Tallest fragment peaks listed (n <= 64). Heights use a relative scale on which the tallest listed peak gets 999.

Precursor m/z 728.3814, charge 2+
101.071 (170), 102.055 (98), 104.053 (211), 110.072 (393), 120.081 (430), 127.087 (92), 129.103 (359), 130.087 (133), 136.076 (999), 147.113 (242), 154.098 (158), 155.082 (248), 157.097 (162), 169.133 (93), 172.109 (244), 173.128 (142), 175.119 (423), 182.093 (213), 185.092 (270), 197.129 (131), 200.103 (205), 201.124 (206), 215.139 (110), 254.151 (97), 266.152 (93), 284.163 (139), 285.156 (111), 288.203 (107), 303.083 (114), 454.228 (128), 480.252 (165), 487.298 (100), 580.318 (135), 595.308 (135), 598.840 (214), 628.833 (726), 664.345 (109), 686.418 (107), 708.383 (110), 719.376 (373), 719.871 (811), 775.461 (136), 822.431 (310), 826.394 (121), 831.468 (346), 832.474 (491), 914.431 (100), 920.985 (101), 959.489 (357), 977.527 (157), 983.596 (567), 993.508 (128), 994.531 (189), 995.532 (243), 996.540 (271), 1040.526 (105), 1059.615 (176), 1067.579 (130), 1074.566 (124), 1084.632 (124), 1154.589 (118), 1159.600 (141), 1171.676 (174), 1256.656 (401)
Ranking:
1. QAPSLHNLFAVCR [99%]
Modified residues: none; Explained intensity: 39%; Bond coverage: 8 of 12; Organism: Homo sapiens; Neutral mass: 1454.748 Da
Annotation:
101.07	a1
110.07	H immonium
120.08	F immonium
172.11	a2
175.12	y1
182.09	b2-H2O
200.10	b2
480.25	y8 2+
595.31	y5
628.83	y11 2+
664.35	y12 2+
708.38	y6
719.38	prec-H2O 2+
719.87	prec-NH3 2+
822.43	y7
959.49	y8
1159.60	y10
1256.66	y11

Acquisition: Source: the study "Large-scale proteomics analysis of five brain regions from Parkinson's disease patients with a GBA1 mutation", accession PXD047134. Organism of origin: Homo sapiens. Protein cleavage by trypsin. Peptides were fragmented with HCD and the spectra were recorded on Q Exactive HF.